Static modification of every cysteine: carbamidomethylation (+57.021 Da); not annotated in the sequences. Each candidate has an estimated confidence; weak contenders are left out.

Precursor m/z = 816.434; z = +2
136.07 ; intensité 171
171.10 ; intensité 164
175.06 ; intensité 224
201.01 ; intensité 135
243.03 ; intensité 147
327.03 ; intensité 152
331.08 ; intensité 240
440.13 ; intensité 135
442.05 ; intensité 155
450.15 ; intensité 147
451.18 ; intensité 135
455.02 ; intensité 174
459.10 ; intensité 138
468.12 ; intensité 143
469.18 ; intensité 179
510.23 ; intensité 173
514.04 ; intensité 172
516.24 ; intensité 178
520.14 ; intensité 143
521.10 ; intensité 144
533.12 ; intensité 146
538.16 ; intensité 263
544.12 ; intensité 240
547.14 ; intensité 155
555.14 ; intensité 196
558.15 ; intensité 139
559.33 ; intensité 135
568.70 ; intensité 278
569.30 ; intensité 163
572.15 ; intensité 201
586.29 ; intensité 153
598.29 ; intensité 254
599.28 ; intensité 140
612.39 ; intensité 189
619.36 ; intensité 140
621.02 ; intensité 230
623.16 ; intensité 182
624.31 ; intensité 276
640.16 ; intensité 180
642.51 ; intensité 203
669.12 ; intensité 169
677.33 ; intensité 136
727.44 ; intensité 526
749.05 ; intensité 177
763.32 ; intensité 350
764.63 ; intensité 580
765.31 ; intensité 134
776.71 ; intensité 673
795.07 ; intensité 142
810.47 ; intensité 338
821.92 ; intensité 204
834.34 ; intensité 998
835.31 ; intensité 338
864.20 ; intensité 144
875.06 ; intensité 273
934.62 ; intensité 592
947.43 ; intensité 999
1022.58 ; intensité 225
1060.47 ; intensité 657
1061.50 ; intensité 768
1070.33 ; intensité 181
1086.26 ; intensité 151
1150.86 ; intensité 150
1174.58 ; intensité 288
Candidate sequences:
1. SENQLLLASGTLTER	secure, 99%
Modified residues: none
Theoretical neutral mass: 1630.8526 Da
Matched intensity: 30%
Cleavages seen: 8 of 14
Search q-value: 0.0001
Taxon: Trichodesmium erythraeum
Residues the ladder does not order: S1-N3, S9-G10, T11-E14
Annotation:
175.06	y1
331.08	b3
442.05	b4-NH3
459.10	b4
544.12	a5
555.14	b5-NH3
572.15	b5
619.36	y5
763.32	y7
834.34	y8
835.31	y8 isotope
947.43	y9
1060.47	y10

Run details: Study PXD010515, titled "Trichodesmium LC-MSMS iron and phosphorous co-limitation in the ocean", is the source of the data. Sampled organism(s): Trichodesmium erythraeum IMS101. Sample conditions: strain: IMS101. Digest: trypsin. Instrument of acquisition: Orbitrap Fusion. MS2 resolution: low (0.5 m/z tolerance).